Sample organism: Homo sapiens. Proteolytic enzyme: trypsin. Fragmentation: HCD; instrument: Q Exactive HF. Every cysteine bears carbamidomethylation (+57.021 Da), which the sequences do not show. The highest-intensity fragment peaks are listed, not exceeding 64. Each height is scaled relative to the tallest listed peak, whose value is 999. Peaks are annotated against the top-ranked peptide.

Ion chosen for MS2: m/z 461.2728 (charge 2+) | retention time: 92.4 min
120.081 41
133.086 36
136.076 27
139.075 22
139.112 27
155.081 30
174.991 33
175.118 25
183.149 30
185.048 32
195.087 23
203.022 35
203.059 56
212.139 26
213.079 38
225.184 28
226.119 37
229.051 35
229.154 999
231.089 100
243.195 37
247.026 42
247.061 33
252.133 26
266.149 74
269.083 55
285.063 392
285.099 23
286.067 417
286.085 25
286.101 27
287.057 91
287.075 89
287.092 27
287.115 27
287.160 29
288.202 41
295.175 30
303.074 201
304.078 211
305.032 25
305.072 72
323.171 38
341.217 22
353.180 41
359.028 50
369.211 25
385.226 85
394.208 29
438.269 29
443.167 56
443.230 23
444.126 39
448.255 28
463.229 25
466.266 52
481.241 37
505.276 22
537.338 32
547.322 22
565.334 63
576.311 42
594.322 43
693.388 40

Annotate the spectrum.
229.154 y2 +PL
226.119 b3 +AGP
323.171 b4 +P
394.208 b5 +A
481.241 b6 +S
594.322 b7 +I
693.388 b8 +V
463.229 b6-H2O
576.311 b7-H2O
295.175 a4
252.133 int. GPP
266.149 int. PPA
353.180 int. PPAS
369.211 int. PASI
466.266 int. PPASI
565.334 int. PPASIV

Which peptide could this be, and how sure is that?
AGPPASIVPL (prob. 99%)

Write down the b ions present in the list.
b3, b4, b5, b6, b7 and b8.